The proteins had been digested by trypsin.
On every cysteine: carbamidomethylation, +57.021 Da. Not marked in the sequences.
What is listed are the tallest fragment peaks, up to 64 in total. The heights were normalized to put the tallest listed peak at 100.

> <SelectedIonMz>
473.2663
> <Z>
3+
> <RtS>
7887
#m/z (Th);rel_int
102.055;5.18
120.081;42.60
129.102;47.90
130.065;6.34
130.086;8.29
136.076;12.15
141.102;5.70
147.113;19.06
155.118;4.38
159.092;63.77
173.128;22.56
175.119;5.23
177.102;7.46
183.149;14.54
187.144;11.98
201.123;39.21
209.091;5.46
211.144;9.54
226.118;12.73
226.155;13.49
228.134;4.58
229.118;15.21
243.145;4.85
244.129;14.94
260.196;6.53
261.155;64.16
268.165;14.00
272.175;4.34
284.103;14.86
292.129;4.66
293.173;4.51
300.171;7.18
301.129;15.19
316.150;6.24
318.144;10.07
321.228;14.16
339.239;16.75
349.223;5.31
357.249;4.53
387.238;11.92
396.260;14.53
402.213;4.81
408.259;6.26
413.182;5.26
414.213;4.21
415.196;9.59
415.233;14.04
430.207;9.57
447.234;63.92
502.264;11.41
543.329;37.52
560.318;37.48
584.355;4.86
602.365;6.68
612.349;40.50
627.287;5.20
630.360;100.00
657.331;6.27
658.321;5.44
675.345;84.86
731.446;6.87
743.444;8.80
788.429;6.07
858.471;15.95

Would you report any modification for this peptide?
The answer is no.

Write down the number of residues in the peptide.
It has 12 residues.

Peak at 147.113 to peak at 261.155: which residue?
The spacing of 114.042 matches asparagine (N), whose residue mass is 114.043.

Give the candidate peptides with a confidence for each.
KPIGFSIDLWNK [high, 99%]

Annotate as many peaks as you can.
mz,ion
147.11,y_1 +K
261.16,y_2 +N
447.23,y_3 +W
560.32,y_4 +L
675.35,y_5 +D
788.43,y_6 +I
226.16,b_2 +KP
339.24,b_3 +I
396.26,b_4 +G
543.33,b_5 +F
630.36,b_6 +S
743.44,b_7 +I
858.47,b_8 +D
129.10,y_1-H2O
130.09,y_1-NH3
243.15,y_2-H2O
244.13,y_2-NH3
430.21,y_3-NH3
657.33,y_5-H2O
658.32,y_5-NH3
321.23,b_3-H2O
612.35,b_6-H2O
602.37,a_6
173.13,int SI-CO
183.15,int PI-CO
201.12,int SI
211.14,int PI
229.12,int ID
268.17,int PIG
272.18,int LW-CO
292.13,int GFS
300.17,int LW
301.13,int WN
316.15,int SID
414.21,int LWN
415.20,int DLW
415.23,int PIGF
502.26,int PIGFS
120.08,immonium F
159.09,immonium W

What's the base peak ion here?
Identity of m/z 630.360: b_6 - the first 6 residues (KPIGFS), charge 1+.